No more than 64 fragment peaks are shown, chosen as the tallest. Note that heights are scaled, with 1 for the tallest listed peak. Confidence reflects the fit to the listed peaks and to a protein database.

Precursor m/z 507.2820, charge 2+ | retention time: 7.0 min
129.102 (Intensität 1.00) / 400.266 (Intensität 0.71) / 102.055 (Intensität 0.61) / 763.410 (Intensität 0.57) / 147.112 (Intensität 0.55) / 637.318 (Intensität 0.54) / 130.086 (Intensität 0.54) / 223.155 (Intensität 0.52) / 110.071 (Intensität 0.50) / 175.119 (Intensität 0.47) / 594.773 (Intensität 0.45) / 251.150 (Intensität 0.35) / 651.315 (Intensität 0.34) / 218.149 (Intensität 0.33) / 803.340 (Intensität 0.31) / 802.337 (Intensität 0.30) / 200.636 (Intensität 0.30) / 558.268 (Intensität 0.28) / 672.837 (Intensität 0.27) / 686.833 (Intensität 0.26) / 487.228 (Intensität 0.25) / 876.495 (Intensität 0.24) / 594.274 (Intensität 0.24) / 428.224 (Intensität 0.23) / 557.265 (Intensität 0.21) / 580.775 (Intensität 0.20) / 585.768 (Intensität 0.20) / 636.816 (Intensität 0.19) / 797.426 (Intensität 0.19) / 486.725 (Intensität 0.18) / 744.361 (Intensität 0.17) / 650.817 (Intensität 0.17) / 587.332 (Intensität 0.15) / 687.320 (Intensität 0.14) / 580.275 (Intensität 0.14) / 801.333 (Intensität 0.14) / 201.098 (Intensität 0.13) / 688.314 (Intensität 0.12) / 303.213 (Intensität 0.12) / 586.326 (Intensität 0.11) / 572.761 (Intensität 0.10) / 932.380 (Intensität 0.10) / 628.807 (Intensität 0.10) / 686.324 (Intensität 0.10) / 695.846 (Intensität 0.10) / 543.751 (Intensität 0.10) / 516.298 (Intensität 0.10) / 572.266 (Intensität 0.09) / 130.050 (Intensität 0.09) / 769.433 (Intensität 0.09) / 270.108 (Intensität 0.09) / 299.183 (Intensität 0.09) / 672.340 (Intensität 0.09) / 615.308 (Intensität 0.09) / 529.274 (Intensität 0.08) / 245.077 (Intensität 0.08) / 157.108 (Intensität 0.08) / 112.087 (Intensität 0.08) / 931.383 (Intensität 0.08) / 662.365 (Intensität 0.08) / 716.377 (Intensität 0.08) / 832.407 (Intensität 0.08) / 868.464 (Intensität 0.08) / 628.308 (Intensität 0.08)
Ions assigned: 110.071 [imm H]; 129.102 [y1-H2O]; 130.086 [y1-NH3]; 147.112 [y1]; 223.155 [a2]; 251.150 [b2]; 662.365 [y6]; 763.410 [y7]; 876.495 [y8]
Candidates, best first: {"HITGLC[Carbamidomethyl]GKK": "99%"}
PTMs: carbamidomethylation on C6; Matched intensity: 29%; Cleavages seen: 4 of 8; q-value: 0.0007; Organism: Homo sapiens; Precursor neutral mass: 1012.549 Da

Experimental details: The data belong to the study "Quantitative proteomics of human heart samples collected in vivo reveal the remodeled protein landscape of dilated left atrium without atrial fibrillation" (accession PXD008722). Species: Homo sapiens. Recorded for this sample: material: right atrium biopsy; clinical group: mitral valve regurgitation; fraction: 2. Cleavage enzyme: trypsin. Fragment spectra were generated by HCD and measured on Q Exactive.